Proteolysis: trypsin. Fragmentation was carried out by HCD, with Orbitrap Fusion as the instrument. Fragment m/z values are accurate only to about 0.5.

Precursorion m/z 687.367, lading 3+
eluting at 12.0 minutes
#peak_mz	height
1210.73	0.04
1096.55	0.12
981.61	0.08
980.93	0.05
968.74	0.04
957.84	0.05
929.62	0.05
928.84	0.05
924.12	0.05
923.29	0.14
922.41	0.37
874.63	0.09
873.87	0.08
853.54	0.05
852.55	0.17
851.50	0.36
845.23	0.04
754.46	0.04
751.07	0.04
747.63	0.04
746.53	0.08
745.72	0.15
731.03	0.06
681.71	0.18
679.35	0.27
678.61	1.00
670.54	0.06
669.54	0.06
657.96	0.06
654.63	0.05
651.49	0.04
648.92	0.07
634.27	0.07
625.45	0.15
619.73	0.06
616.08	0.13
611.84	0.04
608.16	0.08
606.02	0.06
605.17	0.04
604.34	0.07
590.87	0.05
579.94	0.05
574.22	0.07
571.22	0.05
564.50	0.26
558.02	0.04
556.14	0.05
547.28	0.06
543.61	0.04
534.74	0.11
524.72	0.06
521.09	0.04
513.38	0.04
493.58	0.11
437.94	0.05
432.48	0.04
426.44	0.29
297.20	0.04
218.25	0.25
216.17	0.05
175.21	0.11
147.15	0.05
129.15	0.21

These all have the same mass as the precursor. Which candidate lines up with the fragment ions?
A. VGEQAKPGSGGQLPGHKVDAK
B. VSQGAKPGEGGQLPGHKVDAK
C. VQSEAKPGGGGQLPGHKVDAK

Option B, VSQGAKPGEGGQLPGHKVDAK. b and y ion matches: 15 for A, 19 for B and 16 for C.

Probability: 0.99
Fragment ions:
- y1-H2O, 129.15
- y1, 147.15
- y2, 218.25
- b3-H2O, 297.20
- y8++, 426.44
- b6, 571.22
- y19+++, 625.45
- y6-H2O, 679.35
- p-H2O+++, 681.71
- y15++, 745.72
- b16++, 751.07
- y7, 754.46
- y17++, 845.23
- y8, 851.50
- y8 isotope, 852.55
- y18++, 873.87
- b19++, 922.41
- b12, 1096.55